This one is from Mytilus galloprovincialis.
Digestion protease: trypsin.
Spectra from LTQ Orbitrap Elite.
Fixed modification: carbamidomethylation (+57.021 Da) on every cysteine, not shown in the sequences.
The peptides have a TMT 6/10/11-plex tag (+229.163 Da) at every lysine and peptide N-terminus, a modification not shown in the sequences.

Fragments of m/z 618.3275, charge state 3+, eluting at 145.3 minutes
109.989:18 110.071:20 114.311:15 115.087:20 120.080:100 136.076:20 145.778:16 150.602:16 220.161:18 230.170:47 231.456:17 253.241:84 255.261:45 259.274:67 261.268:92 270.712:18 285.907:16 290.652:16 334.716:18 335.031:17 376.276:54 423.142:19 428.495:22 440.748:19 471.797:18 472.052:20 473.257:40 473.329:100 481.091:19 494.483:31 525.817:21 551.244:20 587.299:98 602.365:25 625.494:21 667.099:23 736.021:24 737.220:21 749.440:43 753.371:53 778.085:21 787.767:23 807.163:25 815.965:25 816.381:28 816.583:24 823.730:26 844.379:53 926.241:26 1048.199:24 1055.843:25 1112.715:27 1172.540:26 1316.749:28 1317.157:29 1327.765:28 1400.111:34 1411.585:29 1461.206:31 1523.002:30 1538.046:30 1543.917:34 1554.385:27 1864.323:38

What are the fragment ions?
376.28 is y1 | 473.33 is y2 | 602.37 is y3 | 749.44 is y4 | 473.26 is b2 | 587.30 is b3 | 844.38 is b5 | 120.08 is imm F | 230.17 is intact tag

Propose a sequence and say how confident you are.
DQNPCIFFEPK
Certainty: almost certain

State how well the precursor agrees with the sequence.
Error in ppm: +0.6 (calculated m/z 618.3271).

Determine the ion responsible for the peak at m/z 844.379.
m/z: 844.379 | Ion: b5 | Description: the first 5 residues (DQNPC), charge 1+

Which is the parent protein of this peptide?
2-oxoisovalerate dehydrogenase E1 component beta subunit (MGAL_10B068134, A0A8B6CTD7), residues 742 to 752.